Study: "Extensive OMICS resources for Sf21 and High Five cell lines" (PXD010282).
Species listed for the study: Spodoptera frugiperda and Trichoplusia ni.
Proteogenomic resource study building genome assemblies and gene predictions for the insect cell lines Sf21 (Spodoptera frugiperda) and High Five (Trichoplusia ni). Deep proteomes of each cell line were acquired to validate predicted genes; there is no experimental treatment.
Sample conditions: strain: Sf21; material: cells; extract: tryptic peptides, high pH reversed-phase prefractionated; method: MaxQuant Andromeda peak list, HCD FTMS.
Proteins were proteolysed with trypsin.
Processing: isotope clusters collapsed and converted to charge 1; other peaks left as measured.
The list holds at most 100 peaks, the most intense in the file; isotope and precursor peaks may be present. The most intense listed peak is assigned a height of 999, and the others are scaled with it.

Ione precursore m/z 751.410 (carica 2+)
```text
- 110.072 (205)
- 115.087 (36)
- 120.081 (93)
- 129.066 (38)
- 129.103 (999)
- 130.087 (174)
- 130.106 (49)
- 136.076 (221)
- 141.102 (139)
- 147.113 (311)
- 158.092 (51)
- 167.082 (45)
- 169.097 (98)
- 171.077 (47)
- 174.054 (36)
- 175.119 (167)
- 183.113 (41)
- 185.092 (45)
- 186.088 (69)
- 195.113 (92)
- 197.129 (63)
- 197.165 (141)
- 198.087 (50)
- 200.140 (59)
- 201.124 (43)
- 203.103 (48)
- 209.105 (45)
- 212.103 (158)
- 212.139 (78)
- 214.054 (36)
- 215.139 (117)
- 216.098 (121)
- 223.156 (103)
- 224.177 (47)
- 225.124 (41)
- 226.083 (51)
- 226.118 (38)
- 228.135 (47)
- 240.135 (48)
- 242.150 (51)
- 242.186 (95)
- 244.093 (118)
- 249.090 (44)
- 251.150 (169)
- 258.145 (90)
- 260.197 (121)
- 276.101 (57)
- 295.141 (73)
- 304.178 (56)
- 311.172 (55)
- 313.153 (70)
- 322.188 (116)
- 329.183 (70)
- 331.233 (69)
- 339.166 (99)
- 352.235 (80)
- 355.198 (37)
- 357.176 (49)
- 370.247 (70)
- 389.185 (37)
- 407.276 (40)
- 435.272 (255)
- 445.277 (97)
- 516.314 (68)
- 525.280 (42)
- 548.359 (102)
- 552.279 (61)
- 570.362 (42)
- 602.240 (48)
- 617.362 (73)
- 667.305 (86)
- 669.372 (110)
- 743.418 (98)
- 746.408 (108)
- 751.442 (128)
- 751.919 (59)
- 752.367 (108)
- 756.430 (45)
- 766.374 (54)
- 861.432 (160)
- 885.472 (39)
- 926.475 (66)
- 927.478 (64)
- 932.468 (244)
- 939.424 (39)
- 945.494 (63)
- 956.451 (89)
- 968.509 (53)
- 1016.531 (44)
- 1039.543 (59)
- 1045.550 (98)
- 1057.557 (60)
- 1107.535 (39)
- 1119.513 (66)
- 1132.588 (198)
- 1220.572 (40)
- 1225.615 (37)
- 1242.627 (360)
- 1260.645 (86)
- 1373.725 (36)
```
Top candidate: KIQSLADETANALK
Reliability: 90%
PTMs: none; Elemental formula: C64H112N18O23; Monoisotopic mass: 1500.8148 Da; Intensity explained: 42%; Bond coverage: 13 of 13; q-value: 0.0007; Measured neutral mass: 1500.805 Da; Specificity: one end was not made by the enzyme
Interpreted peaks: 129.103 y1-18; 130.087 y1-17; 130.106 y1-18+i; 147.113 y1; 224.177 b2-18; 242.186 b2; 260.197 y2; 311.172 int IQS-18; 329.183 int IQS; 331.233 y3; 352.235 b3-18; 370.247 b3; 445.277 y4; 516.314 y5; 570.362 b5; 617.362 y6; 746.408 y7; 756.430 b7; 861.432 y8; 885.472 b8; 932.468 y9; 968.509 b9-18; 1039.543 b10-18; 1045.550 y10; 1057.557 b10; 1132.588 y11; 1225.615 b12-17; 1242.627 b12; 1260.645 y12; 1373.725 y13